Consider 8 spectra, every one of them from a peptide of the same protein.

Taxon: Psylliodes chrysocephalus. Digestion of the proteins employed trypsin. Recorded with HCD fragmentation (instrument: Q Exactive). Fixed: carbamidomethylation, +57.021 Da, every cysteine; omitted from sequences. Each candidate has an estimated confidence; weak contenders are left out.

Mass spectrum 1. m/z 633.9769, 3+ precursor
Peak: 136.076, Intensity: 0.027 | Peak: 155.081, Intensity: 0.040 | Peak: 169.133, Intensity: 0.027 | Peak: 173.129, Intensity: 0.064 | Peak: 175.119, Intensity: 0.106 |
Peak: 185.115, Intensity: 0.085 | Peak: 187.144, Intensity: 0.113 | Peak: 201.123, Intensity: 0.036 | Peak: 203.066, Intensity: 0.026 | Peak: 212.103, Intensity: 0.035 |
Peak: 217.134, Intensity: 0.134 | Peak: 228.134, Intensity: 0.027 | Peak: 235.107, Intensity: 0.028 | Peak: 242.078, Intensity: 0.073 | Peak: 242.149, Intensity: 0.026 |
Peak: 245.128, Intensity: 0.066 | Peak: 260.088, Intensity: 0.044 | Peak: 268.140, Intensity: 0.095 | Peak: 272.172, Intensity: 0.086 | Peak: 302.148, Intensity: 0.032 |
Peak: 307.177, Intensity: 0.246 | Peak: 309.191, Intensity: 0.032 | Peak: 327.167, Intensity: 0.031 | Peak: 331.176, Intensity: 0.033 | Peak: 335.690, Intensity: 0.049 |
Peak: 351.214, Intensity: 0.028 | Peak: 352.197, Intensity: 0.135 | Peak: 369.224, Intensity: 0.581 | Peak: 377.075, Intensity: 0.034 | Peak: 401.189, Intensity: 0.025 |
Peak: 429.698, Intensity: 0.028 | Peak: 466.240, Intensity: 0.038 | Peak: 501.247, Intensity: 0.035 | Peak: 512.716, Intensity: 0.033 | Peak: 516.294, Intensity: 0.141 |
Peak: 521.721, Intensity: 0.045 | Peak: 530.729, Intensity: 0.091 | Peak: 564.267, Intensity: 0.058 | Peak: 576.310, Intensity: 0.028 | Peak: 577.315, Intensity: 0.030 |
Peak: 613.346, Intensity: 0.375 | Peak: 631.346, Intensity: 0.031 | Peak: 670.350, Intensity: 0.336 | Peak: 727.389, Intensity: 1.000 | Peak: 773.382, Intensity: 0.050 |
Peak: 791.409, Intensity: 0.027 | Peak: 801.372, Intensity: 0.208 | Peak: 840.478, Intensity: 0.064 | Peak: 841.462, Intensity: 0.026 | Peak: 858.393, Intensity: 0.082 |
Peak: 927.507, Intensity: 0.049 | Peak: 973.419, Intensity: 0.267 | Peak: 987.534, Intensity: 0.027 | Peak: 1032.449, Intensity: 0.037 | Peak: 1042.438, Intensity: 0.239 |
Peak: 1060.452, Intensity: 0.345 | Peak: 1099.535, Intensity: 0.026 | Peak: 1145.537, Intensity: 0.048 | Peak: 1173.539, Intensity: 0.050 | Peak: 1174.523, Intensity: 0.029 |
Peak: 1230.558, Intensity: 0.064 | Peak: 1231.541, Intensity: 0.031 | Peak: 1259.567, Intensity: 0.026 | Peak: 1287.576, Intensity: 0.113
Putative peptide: [Gln->pyro-Glu]-QRPTFGMGDSLGGPFPPR
Estimated probability: 99%
Lower-ranked matches: -
Explained peaks:
- y1, 175.119
- y2, 272.172
- y3, 369.224
- y3^2+, 185.115
- y4, 516.294
- y5, 613.346
- y5^2+, 307.177
- y6^2+, 335.690
- y7, 727.389
- y8, 840.478
- y9, 927.507
- b2, 268.140
- b4, 466.240
- b7, 801.372
- b7^2+, 401.189
- b8, 858.393
- b8^2+, 429.698
- b9, 973.419
- b10, 1060.452
- b10^2+, 530.729
- b11, 1173.539
- b12, 1230.558
- b13, 1287.576
- y3-18, 351.214
- y3-17, 352.197
- b10-18, 1042.438
- b10-18^2+, 521.721
- a11, 1145.537
- GP internal, 155.081
- SL-28 internal, 173.129
- SL internal, 201.123
- DS internal, 203.066
- GGP internal, 212.103
- PF-28 internal, 217.134
- LGG internal, 228.134
- GDS-18 internal, 242.078
- PF internal, 245.128
- GDS internal, 260.088
- GPF internal, 302.148

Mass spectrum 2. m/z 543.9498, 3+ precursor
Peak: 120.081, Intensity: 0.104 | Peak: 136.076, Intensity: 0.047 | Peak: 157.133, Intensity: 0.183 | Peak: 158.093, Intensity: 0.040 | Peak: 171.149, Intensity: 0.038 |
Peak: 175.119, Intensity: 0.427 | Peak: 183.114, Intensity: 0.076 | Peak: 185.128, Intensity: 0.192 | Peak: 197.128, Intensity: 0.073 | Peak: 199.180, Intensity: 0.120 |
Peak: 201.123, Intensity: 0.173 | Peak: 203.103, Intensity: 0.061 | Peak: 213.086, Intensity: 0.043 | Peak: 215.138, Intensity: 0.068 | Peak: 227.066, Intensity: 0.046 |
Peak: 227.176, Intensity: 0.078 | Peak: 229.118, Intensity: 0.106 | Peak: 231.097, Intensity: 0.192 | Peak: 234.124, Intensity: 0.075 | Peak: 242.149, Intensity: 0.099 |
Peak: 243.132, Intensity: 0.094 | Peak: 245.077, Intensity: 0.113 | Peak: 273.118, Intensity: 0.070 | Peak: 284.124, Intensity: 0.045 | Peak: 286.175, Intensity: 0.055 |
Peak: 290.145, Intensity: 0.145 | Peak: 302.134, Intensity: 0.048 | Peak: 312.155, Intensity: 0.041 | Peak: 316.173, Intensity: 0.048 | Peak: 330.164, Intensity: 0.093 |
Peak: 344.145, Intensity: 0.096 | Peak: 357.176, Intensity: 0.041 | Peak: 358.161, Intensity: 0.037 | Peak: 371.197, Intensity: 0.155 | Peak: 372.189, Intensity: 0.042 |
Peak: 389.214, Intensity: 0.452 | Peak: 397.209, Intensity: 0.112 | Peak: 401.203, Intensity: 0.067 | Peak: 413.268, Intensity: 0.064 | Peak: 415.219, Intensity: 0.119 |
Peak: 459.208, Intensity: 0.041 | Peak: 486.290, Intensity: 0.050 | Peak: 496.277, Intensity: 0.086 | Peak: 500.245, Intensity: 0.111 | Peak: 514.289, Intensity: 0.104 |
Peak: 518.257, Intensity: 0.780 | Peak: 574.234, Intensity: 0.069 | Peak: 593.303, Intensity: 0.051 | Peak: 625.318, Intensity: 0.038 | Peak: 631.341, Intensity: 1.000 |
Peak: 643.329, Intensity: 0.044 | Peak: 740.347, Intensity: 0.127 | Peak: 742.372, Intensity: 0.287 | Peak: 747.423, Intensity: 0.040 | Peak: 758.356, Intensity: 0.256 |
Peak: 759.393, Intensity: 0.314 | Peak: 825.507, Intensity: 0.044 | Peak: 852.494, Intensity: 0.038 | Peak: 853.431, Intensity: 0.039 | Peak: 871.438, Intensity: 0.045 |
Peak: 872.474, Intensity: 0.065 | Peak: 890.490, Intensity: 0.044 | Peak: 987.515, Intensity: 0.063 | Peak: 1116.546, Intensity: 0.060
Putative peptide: LATEVEDLQLEVDR
Estimated probability: 99%
Lower-ranked matches: -
Explained peaks:
- y1, 175.119
- y2, 290.145
- y3, 389.214
- y4, 518.257
- y5, 631.341
- y5^2+, 316.173
- y6, 759.393
- y7, 872.474
- y8, 987.515
- y9, 1116.546
- b2, 185.128
- b3, 286.175
- b4, 415.219
- b5, 514.289
- b6, 643.329
- b7, 758.356
- b8, 871.438
- y1-17, 158.093
- y2-17, 273.118
- y3-17, 372.189
- y4-18, 500.245
- y6-17, 742.372
- b4-18, 397.209
- b5-18, 496.277
- b6-18, 625.318
- b7-18, 740.347
- b8-18, 853.431
- a2, 157.133
- a5, 486.290
- EV-28 internal, 201.123
- TE-28 internal, 203.103
- TE-18 internal, 213.086
- LE-28 internal, 215.138
- ED-18 internal, 227.066
- EV internal, 229.118
- TE internal, 231.097
- LQ internal, 242.149
- LE internal, 243.132
- ED internal, 245.077
- ATE-18 internal, 284.124
- ATE internal, 302.134
- TEV-18 internal, 312.155
- TEV internal, 330.164
- VED internal, 344.145
- DLQ internal, 357.176
- EVE internal, 358.161
- ATEV internal, 401.203
- TEVE internal, 459.208

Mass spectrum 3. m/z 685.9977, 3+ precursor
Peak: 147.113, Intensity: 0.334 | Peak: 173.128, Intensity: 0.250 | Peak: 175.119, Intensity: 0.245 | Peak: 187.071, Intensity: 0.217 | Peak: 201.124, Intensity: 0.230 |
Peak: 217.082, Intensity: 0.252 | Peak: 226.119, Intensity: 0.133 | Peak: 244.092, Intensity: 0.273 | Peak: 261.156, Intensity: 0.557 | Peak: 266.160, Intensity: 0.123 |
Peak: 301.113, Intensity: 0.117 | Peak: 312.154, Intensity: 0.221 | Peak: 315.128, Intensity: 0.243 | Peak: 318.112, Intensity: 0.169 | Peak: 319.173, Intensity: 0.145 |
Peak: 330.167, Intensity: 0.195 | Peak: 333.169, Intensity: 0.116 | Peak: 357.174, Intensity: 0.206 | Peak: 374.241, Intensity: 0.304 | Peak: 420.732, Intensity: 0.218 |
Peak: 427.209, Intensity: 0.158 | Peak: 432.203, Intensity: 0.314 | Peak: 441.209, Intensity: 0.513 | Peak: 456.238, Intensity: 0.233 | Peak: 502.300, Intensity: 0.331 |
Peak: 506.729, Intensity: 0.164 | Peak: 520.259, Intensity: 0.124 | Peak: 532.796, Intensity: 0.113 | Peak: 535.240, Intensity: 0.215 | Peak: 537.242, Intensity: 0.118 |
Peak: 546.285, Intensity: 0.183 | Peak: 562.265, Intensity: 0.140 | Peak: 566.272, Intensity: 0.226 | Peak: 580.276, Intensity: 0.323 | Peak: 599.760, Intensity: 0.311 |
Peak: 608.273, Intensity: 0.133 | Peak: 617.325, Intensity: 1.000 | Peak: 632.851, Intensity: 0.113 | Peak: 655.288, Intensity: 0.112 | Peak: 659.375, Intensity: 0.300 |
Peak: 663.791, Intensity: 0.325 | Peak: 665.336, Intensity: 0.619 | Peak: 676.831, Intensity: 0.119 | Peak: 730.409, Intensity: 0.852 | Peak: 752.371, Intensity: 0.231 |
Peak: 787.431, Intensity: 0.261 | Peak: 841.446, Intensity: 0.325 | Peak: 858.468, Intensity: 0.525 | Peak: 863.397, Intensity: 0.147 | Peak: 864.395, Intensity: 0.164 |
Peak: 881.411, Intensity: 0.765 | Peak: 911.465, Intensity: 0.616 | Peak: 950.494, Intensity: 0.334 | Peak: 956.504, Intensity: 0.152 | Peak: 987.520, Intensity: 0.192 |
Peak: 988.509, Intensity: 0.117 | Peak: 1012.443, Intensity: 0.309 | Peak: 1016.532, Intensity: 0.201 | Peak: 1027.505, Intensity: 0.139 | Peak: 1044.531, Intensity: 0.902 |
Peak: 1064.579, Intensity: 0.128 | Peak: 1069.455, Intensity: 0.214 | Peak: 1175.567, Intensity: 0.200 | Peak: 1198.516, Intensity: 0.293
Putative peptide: KHNDAVSEMGEQIDQLNK
Estimated probability: 99%
Lower-ranked matches: -
Explained peaks:
- y1, 147.113
- y2, 261.156
- y3, 374.241
- y4, 502.300
- y5, 617.325
- y6, 730.409
- y7, 858.468
- y9, 1044.531
- y10, 1175.567
- b2, 266.160
- b5, 566.272
- b6, 665.336
- b6^2+, 333.169
- b7, 752.371
- b8, 881.411
- b8^2+, 441.209
- b9, 1012.443
- b9^2+, 506.729
- b10^2+, 535.240
- b11, 1198.516
- b11^2+, 599.760
- b12^2+, 663.791
- y7-17, 841.446
- y7-18^2+, 420.732
- y9-17, 1027.505
- b8-18, 863.397
- b8-18^2+, 432.203
- DA internal, 187.071
- SE internal, 217.082
- DQ internal, 244.092
- NDA internal, 301.113
- GEQ internal, 315.128
- EMG internal, 318.112
- QID internal, 357.174

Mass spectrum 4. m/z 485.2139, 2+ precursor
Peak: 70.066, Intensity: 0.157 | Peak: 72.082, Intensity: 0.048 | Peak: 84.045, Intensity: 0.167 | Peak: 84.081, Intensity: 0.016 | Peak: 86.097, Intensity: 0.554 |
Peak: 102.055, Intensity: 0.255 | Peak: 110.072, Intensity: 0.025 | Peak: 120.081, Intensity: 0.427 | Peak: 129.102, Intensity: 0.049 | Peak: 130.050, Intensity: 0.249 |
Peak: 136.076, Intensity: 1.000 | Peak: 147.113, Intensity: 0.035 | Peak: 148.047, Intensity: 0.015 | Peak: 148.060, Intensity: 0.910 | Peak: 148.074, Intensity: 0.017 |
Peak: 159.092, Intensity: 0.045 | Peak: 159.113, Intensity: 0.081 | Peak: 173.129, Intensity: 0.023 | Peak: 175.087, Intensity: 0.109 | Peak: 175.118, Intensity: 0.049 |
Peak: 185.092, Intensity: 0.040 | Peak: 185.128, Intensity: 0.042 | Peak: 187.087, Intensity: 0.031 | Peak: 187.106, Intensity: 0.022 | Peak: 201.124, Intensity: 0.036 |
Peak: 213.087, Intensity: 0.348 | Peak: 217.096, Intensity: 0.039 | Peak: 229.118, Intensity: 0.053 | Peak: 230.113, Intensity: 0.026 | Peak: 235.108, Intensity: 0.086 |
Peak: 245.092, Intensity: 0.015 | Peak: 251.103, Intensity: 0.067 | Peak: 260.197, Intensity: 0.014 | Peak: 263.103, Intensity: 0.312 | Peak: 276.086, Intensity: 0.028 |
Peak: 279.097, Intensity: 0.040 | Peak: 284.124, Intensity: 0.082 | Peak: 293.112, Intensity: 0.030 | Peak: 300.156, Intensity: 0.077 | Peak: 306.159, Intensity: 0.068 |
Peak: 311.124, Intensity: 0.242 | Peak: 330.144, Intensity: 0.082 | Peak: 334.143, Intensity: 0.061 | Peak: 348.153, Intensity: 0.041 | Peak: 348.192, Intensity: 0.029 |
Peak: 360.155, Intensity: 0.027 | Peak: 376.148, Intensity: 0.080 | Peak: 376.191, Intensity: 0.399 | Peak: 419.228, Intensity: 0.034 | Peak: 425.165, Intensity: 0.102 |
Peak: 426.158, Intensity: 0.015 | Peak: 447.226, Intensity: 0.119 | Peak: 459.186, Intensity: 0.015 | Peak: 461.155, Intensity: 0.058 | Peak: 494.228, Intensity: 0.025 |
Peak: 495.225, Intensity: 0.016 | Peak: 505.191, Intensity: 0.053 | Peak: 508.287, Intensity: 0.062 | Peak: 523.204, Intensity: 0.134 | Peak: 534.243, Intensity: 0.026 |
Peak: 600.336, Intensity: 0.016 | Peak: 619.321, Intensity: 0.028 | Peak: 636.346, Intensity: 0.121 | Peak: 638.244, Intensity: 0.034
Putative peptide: FDLAPDYE
Estimated probability: 99%
Lower-ranked matches: -
Explained peaks:
- y1, 148.060
- y2, 311.124
- y4, 523.204
- b2, 263.103
- b3, 376.191
- b4, 447.226
- y1-18, 130.050
- y2-18, 293.112
- y4-18, 505.191
- b2-18, 245.092
- a2, 235.108
- a3, 348.192
- a4, 419.228
- PD-28 internal, 185.092
- LA internal, 185.128
- DL-28 internal, 201.124
- PD internal, 213.087
- DL internal, 229.118
- DY-28 internal, 251.103
- DY internal, 279.097
- APD internal, 284.124
- DLA internal, 300.156
- PDY internal, 376.148
- imm(P), 70.066
- imm(E-18), 84.045
- imm(L/I), 86.097
- imm(E), 102.055
- imm(F), 120.081
- imm(Y), 136.076

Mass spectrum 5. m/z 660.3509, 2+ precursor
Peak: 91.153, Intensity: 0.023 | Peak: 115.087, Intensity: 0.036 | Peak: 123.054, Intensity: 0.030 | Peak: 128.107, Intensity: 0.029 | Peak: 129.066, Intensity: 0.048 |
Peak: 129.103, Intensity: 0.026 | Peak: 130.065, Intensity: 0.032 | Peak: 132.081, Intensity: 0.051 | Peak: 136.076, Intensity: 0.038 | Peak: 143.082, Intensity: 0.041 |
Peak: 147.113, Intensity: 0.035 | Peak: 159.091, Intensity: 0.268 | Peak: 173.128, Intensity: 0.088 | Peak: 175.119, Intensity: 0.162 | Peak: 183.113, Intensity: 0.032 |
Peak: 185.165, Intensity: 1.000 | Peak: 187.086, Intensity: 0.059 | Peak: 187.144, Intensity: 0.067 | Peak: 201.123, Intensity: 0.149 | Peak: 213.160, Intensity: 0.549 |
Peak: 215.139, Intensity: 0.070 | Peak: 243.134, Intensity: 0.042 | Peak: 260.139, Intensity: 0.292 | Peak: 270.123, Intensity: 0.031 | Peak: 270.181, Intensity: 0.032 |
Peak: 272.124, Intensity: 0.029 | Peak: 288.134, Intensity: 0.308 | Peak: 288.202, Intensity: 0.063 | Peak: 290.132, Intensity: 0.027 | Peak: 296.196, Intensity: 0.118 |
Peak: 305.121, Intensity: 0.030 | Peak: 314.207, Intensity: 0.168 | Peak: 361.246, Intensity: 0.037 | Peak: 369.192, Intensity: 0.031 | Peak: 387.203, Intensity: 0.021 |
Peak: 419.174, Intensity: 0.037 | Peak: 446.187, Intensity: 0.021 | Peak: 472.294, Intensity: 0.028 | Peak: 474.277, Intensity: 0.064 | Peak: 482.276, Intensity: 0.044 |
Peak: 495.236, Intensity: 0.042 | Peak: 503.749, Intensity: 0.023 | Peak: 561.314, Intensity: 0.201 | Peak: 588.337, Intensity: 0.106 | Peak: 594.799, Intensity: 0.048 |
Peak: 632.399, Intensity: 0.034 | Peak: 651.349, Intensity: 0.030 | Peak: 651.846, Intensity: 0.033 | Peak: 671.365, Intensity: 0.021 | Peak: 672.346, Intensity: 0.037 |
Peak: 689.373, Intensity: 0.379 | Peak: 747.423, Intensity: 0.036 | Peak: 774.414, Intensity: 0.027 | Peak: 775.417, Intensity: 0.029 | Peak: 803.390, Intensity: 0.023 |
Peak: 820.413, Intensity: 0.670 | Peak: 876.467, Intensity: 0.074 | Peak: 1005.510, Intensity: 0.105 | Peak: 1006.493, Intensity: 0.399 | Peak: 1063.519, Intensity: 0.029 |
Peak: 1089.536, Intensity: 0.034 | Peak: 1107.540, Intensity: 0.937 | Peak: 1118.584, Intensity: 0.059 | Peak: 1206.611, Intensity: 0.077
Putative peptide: IVTWMQSWIR
Estimated probability: 99%
Lower-ranked matches: -
Explained peaks:
- y1, 175.119
- y2, 288.202
- y3, 474.277
- y4, 561.314
- y5, 689.373
- y6, 820.413
- y7, 1006.493
- y7^2+, 503.749
- y8, 1107.540
- y9, 1206.611
- b2, 213.160
- b3, 314.207
- y5-18, 671.365
- y5-17, 672.346
- y6-17, 803.390
- y7-17^2+, 495.236
- y8-18, 1089.536
- y9-18^2+, 594.799
- b3-18, 296.196
- b4-18, 482.276
- a2, 185.165
- prec-18^2+, 651.349
- VT-28 internal, 173.128
- VT-18 internal, 183.113
- VT internal, 201.123
- TW-28 internal, 260.139
- TW-18 internal, 270.123
- TW internal, 288.134
- VTW-18 internal, 369.192
- VTW internal, 387.203
- TWM internal, 419.174
- WMQ internal, 446.187
- imm(W), 159.091
- prec-18^2+ isotope, 651.846

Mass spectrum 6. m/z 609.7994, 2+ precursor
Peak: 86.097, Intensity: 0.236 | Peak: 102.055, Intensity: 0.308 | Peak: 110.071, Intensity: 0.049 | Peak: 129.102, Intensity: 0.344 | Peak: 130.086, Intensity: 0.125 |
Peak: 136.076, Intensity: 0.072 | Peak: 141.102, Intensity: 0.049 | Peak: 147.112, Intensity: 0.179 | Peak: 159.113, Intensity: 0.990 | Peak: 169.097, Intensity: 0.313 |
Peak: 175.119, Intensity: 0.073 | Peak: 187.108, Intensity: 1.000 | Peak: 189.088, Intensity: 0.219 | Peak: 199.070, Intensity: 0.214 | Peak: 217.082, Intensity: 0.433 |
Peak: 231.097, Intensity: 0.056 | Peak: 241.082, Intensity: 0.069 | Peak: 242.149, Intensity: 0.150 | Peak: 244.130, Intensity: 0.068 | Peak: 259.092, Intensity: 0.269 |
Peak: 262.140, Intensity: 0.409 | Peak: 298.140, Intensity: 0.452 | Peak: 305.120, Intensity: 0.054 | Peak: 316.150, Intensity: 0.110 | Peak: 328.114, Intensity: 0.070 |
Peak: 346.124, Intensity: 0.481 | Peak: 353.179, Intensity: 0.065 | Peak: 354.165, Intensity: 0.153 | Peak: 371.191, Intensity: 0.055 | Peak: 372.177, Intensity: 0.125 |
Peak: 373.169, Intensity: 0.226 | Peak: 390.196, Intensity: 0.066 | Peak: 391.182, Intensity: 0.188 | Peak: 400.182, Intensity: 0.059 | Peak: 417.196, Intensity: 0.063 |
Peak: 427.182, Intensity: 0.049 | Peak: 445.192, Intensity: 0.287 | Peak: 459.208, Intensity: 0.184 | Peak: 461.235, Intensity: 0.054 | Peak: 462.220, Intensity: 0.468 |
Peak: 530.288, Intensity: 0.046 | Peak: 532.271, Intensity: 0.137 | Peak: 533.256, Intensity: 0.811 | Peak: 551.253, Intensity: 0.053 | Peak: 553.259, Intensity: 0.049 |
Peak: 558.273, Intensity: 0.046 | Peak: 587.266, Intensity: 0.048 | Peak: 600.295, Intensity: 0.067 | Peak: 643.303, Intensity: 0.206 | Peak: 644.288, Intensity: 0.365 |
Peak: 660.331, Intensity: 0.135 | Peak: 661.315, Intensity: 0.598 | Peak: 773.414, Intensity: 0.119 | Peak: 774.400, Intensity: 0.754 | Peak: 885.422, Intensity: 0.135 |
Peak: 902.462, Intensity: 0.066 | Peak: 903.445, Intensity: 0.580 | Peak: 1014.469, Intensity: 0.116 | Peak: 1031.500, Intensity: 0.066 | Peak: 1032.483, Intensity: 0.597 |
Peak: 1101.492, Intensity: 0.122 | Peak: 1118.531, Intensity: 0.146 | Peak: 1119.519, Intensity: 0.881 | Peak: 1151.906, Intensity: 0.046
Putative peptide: VSEELQAAEDK
Estimated probability: 99%
Lower-ranked matches: -
Explained peaks:
- y1, 147.112
- y2, 262.140
- y3, 391.182
- y4, 462.220
- y5, 533.256
- y6, 661.315
- y7, 774.400
- y8, 903.445
- y9, 1032.483
- y10, 1119.519
- b2, 187.108
- b3, 316.150
- b4, 445.192
- b5, 558.273
- y1-18, 129.102
- y1-17, 130.086
- y2-18, 244.130
- y3-18, 373.169
- y6-18, 643.303
- y6-17, 644.288
- y9-18, 1014.469
- y10-18^2+, 551.253
- b2-18, 169.097
- b3-18, 298.140
- b4-18, 427.182
- a2, 159.113
- a4, 417.196
- SE-28 internal, 189.088
- SE-18 internal, 199.070
- SE internal, 217.082
- EE-28 internal, 231.097
- EE-18 internal, 241.082
- LQ internal, 242.149
- EE internal, 259.092
- SEE-18 internal, 328.114
- SEE internal, 346.124
- ELQ-18 internal, 353.179
- EEL-18 internal, 354.165
- ELQ internal, 371.191
- EEL internal, 372.177
- QAAE internal, 400.182
- SEEL internal, 459.208
- imm(L/I), 86.097
- imm(E), 102.055

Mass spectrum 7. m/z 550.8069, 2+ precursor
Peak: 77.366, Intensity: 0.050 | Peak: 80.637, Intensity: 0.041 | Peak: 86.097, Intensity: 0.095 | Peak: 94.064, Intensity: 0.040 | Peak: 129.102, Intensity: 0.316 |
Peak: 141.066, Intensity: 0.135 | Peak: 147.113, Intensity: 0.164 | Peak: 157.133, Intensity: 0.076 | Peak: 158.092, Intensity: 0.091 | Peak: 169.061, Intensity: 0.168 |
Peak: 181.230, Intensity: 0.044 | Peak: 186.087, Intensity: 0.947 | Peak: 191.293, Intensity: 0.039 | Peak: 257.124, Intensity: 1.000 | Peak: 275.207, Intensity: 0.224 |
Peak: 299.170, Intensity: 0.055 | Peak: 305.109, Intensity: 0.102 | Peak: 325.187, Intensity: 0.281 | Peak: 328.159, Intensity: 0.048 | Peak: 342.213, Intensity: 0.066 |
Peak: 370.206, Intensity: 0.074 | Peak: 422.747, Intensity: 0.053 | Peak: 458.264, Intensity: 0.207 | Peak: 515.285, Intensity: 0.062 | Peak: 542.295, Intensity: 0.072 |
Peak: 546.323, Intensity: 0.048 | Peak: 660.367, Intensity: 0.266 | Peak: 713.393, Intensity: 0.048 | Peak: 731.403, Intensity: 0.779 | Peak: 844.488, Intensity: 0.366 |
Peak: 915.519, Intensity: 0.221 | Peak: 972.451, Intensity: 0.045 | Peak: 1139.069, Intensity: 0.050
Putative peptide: ANAIANAAEKK
Estimated probability: 99%
Lower-ranked matches: -
Explained peaks:
- y1, 147.113
- y2, 275.207
- y5, 546.323
- y6, 660.367
- y7, 731.403
- y8, 844.488
- y8^2+, 422.747
- y9, 915.519
- y9^2+, 458.264
- y10^2+, 515.285
- b2, 186.087
- b3, 257.124
- b4, 370.206
- y1-18, 129.102
- y7-18, 713.393
- b2-17, 169.061
- a2, 158.092
- a4, 342.213
- prec-17^2+, 542.295
- NAI internal, 299.170
- ANAA internal, 328.159
- imm(L/I), 86.097

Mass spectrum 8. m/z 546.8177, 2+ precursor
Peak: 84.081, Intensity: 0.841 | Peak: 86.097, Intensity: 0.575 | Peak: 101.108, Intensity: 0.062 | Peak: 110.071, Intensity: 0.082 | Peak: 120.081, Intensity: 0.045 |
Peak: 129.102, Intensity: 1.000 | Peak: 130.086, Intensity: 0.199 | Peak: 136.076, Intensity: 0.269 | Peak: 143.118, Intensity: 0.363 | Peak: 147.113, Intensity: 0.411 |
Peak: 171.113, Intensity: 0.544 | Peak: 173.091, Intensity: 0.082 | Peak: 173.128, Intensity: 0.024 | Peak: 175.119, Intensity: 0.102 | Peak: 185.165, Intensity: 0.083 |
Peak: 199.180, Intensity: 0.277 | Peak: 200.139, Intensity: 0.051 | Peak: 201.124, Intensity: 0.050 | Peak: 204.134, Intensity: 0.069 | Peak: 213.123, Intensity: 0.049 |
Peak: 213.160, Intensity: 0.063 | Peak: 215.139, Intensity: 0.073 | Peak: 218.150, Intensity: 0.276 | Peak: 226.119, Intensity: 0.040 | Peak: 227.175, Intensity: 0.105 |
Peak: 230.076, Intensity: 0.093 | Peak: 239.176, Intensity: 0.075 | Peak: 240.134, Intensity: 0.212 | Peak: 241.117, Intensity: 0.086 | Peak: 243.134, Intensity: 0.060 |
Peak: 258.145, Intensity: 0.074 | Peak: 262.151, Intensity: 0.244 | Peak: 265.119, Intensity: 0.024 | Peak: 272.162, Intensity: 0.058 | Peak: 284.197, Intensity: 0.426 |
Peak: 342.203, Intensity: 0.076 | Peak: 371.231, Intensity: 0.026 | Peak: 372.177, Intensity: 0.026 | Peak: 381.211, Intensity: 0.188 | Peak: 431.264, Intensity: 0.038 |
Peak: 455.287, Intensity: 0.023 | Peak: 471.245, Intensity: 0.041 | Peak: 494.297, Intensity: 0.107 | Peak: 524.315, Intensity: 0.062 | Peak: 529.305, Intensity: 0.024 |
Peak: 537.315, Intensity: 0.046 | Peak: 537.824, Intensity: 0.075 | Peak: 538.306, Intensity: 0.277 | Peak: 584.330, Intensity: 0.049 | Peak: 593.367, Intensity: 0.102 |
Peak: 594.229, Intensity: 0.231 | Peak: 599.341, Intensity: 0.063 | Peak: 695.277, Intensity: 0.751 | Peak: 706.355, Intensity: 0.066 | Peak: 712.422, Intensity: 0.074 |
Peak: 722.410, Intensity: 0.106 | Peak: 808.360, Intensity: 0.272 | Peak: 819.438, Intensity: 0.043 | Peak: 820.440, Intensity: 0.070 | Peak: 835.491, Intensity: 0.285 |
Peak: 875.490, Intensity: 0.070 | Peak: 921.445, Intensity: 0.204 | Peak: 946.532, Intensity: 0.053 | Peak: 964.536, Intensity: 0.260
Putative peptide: KELEVLYAK
Estimated probability: 99%
Lower-ranked matches: -
Explained peaks:
- y1, 147.113
- y2, 218.150
- y3, 381.211
- y4, 494.297
- y5, 593.367
- y6, 722.410
- y7, 835.491
- y8, 964.536
- b2, 258.145
- b3, 371.231
- b5, 599.341
- b6, 712.422
- b7, 875.490
- b8, 946.532
- y1-18, 129.102
- y1-17, 130.086
- y2-18, 200.139
- y2-17, 201.124
- b2-18, 240.134
- b2-17, 241.117
- a1, 101.108
- prec-17^2+, 538.306
- LEV internal, 342.203
- ELE internal, 372.177
- LEVL internal, 455.287
- ELEV internal, 471.245
- imm(K-17), 84.081
- imm(L/I), 86.097
- imm(Y), 136.076
Probably co-isolated: AVLITGCDSR, 2+, precursor 546.28. Ions: b2 171.113, y1 175.119, y2 262.151, b3 284.197, y5 594.229, y6 695.277, y7 808.360, y8 921.445

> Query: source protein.
Myosin heavy chain, muscle (PSYICH_LOCUS1747, A0A9P0CBR1).